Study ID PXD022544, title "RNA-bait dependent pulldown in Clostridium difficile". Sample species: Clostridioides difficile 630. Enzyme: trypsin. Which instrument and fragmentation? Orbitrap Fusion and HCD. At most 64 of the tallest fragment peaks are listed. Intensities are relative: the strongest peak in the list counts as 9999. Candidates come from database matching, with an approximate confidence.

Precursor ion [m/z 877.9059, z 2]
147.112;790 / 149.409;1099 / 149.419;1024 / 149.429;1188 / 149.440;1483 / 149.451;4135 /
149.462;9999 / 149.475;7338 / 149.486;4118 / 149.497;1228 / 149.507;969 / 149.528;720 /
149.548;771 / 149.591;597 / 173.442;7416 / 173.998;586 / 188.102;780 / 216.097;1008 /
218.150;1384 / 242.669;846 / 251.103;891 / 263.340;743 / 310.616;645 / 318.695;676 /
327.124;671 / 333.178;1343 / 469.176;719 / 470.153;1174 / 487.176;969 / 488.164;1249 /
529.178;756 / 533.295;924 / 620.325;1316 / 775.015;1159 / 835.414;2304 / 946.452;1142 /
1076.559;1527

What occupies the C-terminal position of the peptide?
It is lysine (K).

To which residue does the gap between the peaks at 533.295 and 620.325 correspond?
Spacing 87.030 -> serine (S), residue mass 87.032.

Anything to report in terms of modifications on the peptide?
No, there is none to report.

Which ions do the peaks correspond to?
y(8) 835.414, y(10) 1076.559, y(2) 218.150, y(3) 333.178, y(6) 620.325, b(5)-NH3 488.164, y(9)-NH3 946.452, b(2) 216.097, b(5)-H2O 487.176, y(5) 533.295, y(1) 147.112, a(2) 188.102

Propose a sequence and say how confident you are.
QSSSDSSLQSQSSIDAK (99%)

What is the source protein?
Solute-binding lipoprotein (CD630_11310, Q18AZ4), residues 27 to 43.

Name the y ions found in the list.
y1, y2, y3, y5, y6, y8 and y10.

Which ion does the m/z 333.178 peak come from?
The ion y(3) accounts for m/z 333.178: the last 3 residues (DAK), charge 1+.